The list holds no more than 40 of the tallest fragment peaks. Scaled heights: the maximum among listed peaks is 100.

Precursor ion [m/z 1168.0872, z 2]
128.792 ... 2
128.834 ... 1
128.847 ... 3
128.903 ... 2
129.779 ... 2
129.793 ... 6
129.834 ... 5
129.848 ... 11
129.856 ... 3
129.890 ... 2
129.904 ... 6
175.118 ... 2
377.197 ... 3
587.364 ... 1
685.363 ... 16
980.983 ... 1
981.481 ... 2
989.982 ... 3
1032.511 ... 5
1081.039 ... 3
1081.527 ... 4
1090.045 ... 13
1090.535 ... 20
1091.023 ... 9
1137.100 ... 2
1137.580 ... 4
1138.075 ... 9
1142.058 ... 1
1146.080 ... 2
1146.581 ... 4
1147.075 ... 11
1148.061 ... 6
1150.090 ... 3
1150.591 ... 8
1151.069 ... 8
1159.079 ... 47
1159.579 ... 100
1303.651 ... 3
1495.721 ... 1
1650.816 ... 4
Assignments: 175.12: y1, 377.20: y3, 1032.51: y10, 1650.82: y14, 989.98: y17++, 685.36: b6, 1303.65: b10, 1081.04: b19++, 980.98: y17-H2O++, 981.48: y17-NH3++, 1159.08: prec-H2O++, 1159.58: prec-NH3++
Top hit: VKERGDRWFEPTAGSLEAMR, 90%
Modified residues: none
Theoretical neutral mass: 2334.1539 Da
Mass error: +2.5 ppm
Matched intensity: 56%
Backbone bonds with an ion: 5 of 19
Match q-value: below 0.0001
Protein match: Uncharacterized protein (Amuc_1473, B2UL22)
Residues: 280-299
Organism: Akkermansia muciniphila
Observed mass: 2334.160 Da

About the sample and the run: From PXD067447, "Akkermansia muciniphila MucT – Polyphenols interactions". Sample from Akkermansia muciniphila ATCC BAA-835. The sample: strain: MucT (ATCC BAA-835); material: cells; medium: basal medium; treatment: vehicle control; time: 21 h. Enzymatic digestion was performed using trypsin. For these measurements the instrument was Orbitrap Exploris 480 and fragmentation was done by HCD.